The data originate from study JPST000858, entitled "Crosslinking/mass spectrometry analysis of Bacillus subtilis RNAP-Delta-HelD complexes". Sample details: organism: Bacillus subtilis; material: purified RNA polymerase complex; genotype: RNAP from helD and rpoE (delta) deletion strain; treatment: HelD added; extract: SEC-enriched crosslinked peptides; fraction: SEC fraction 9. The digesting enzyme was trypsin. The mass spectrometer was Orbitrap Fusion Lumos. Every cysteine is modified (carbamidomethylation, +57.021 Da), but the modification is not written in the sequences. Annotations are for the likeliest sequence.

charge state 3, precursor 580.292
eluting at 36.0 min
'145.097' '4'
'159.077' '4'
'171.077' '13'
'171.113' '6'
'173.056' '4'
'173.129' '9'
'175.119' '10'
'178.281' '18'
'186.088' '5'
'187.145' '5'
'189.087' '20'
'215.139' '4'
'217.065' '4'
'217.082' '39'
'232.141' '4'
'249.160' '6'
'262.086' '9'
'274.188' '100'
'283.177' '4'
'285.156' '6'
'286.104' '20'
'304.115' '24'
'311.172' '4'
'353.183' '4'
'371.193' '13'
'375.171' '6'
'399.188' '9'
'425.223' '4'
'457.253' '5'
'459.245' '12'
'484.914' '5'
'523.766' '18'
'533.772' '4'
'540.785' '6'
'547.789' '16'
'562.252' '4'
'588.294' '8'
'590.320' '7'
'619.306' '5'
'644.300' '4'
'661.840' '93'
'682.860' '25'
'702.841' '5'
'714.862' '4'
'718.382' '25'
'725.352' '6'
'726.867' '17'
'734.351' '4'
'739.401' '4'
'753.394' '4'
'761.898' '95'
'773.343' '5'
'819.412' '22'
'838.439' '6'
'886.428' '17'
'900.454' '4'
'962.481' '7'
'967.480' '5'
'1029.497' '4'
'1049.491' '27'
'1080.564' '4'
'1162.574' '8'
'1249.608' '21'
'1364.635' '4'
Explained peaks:
  175.12 y1
  189.09 a2
  217.08 b2
  274.19 y2
  286.10 b3-18
  304.12 b3
  399.19 b4-18
  459.25 y8^2
  523.77 y9^2
  562.25 b5-18
  661.84 y11^2
  718.38 y12^2
  761.90 y13^2
  819.41 y14^2
  900.45 y8-17
  1029.50 y9-17
Call: TDSLYIEGVSERDVR
Certainty: very strong, 99%
Matched intensity: 58%
Order not fixed by the main ion series: Y5-I6, G8-D13